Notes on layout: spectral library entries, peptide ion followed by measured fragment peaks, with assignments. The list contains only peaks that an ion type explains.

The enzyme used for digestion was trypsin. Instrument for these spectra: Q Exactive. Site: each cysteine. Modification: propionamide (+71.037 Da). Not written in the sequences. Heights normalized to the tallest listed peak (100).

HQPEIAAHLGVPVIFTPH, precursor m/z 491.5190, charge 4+
102.056 7 Imm-E
110.072 73 Imm-H
120.081 56 Imm-F
156.077 63 y1
169.134 13 int VP-CO
197.129 6 int VP
235.119 46 y2-H2O
248.114 5 b2-H2O
249.098 23 b2-NH3
253.130 100 y2
266.125 66 b2
336.167 6 y3-H2O
354.177 12 y3
442.724 33 b8++
483.232 13 y4-H2O
499.265 13 b9++
501.246 18 y4
527.776 84 b10++
577.310 59 b11++
614.331 13 y5
619.321 9 int PEIAAH
747.382 18 b7
Est. probability: 0.99